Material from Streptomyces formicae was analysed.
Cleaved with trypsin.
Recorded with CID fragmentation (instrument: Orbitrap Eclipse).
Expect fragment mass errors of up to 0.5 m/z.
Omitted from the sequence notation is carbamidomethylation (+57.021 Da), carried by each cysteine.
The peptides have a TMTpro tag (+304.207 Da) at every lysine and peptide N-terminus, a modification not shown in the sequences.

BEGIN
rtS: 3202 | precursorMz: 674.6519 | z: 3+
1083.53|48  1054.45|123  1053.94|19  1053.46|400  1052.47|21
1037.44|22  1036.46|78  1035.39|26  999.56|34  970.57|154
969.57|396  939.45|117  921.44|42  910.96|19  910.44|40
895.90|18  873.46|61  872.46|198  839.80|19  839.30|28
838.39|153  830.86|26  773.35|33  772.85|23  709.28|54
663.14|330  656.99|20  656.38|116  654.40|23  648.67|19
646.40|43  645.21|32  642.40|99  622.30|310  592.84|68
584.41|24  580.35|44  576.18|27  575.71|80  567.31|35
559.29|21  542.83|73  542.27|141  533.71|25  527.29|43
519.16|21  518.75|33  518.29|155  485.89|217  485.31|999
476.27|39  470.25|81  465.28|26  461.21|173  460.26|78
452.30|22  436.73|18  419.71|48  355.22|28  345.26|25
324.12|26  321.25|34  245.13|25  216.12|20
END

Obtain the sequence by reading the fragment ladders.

The precursor m/z of 674.6519 at charge 3+ translates to a neutral mass of 2020.934 Da.

y ions: C-terminus first, starting mass water plus a proton (19.018):
y? 345.26: +326.24 = possibly Y + Y
y? 460.26: +115.00 = D
y? 559.29: +99.03 = V
y? 646.40: +87.11 = S
y? 872.46: +226.06 = tentatively E + P, or L/I + L/I, order unknown
y? 969.57: +97.11 = P
y? 1083.53: +113.96 = N
Interval from the last y ion to the full peptide (MH+): 938.41 = an unread stretch

Reading from the N-terminal end, the b series starts at a proton (1.007):
b1 465.28: +464.27 = C(+57.02) with the terminal +304.21
b2 580.35: +115.07 = D
b3 709.28: +128.93 = E
b4 838.39: +129.11 = E
b5 939.45: +101.06 = T
b6 1053.46: +114.01 = N

So far the sequence reads CDEETNP[226.06]SVD[326.24], with masses in place of the unread parts.

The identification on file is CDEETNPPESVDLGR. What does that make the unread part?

Gap 226.06 -> PE (226.095)
Gap 326.24 -> LGR (326.207)
The peptide's calculated mass is 2020.933 Da.

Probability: 0.99
Fragment matches: 345.26 y3 +LGR; 460.26 y4 +D; 559.29 y5 +V; 646.40 y6 +S; 872.46 y8 +PE; 969.57 y9 +P; 485.31 y9²⁺; 1083.53 y10 +N; 592.84 y11²⁺ +T; 465.28 b1 +C; 580.35 b2 +D; 709.28 b3 +E; 838.39 b4 +E; 939.45 b5 +T; 470.25 b5²⁺; 1053.46 b6 +N; 575.71 b7²⁺ +P; 921.44 b5-H2O; 1036.46 b6-NH3; 772.85 b11-H2O²⁺; 542.27 y10²⁺ or y5-NH3; 873.46 y8 13C; 970.57 y9 13C; 1037.44 b6-NH3 13C